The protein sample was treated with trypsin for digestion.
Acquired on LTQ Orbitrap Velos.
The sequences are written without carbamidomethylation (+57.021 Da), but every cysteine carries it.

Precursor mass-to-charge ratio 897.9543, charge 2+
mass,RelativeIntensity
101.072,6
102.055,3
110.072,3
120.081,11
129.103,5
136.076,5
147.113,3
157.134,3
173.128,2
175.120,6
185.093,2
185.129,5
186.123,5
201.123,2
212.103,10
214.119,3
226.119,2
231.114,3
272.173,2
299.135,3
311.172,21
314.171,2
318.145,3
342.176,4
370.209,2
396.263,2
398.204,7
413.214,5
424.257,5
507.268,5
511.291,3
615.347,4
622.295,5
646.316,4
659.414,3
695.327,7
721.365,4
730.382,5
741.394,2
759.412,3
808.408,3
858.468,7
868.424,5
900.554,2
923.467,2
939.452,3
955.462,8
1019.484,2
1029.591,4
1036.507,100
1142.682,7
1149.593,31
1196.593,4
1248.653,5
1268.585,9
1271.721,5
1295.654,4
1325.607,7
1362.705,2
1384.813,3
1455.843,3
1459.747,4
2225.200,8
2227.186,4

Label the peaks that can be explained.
{"175.120": "y1", "695.327": "y5", "808.408": "y6", "939.452": "y7", "1036.507": "y8", "1149.593": "y9", "1248.653": "y10", "1362.705": "y11", "1459.747": "y12", "730.382": "y12²⁺", "646.316": "b6", "759.412": "b7", "1019.484": "y8-NH3", "231.114": "b2-H2O", "318.145": "b3-H2O", "741.394": "b7-H2O", "1196.593": "b11-H2O", "185.093": "internal SP", "186.123": "internal NV-CO", "212.103": "internal PN", "214.119": "internal NV", "299.135": "internal SPN", "311.172": "internal PNV", "398.204": "internal SPNV", "424.257": "internal PNVL", "101.072": "Imm-Q", "120.081": "Imm-F"}

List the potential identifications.
FTSPNVLPMINFMQR - firm, 99%

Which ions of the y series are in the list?
y1, y5, y6, y7, y8, y9, y10, y11 and y12.

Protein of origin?
NOC2 like nucleolar associated transcriptional repressor (NOC2L, A0A8V0YTE9), residues 375 to 389; the same sequence is also encoded elsewhere (other genes: 1).

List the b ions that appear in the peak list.
b6 and b7.

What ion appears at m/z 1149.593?
The ion y9 gives the peak at m/z 1149.593; it corresponds to the last 9 residues (LPMINFMQR), charge 1+.